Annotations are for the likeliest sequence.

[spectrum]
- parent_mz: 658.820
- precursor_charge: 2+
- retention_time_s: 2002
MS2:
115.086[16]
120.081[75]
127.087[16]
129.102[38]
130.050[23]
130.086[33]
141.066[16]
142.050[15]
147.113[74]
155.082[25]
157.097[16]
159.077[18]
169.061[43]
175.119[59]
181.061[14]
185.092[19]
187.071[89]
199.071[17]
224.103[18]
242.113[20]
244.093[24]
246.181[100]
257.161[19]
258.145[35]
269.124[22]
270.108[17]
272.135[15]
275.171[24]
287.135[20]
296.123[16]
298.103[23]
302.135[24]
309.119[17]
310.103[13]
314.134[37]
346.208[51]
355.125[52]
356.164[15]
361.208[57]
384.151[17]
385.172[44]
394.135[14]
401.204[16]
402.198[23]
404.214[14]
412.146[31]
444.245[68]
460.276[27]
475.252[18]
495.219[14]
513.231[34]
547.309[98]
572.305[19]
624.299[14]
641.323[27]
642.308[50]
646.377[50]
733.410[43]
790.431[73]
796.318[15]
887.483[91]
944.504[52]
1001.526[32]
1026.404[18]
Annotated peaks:
m/z 147.11: y1 +K
m/z 246.18: y2 +V
m/z 361.21: y3 +D
m/z 460.28: y4 +V
m/z 547.31: y5 +S
m/z 646.38: y6 +V
m/z 733.41: y7 +S
m/z 790.43: y8 +G
m/z 887.48: y9 +P
m/z 444.25: y9++
m/z 944.50: y10 +G
m/z 1001.53: y11 +G
m/z 187.07: b2 +EG
m/z 129.10: y1-H2O
m/z 130.09: y1-NH3
m/z 169.06: b2-H2O
m/z 298.10: b3-H2O
m/z 355.13: b4-H2O
m/z 412.15: b5-H2O
m/z 159.08: a2
m/z 127.09: internal GP-CO
m/z 155.08: internal GP
m/z 224.10: internal PGS-H2O
m/z 242.11: internal PGS
m/z 244.09: internal GQ(deam)G
m/z 269.12: internal GGPG
m/z 302.14: internal SVD
m/z 401.20: internal VSVD
Putative peptide: EGQ(deam)GGPGSVSVDVK
Reliability: high
Other contenders: none found
Modifications: deamidation on Q3 | Matched intensity: 59% | Bond coverage: 12 of 13 | Protein's organism: Homo sapiens | Measured neutral mass: 1315.625 Da | Order taken from the database: E1-G2

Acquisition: Sample source (organism): Homo sapiens. The sample: clinical group: histologically normal; time: adult; material: urinary bladder; extract: basic reversed-phase peptide fractionation; method: basic reversed-phase fractionation, LTQ Orbitrap Elite; fraction: 15. The digestion used trypsin. For these spectra the fragmentation method was HCD.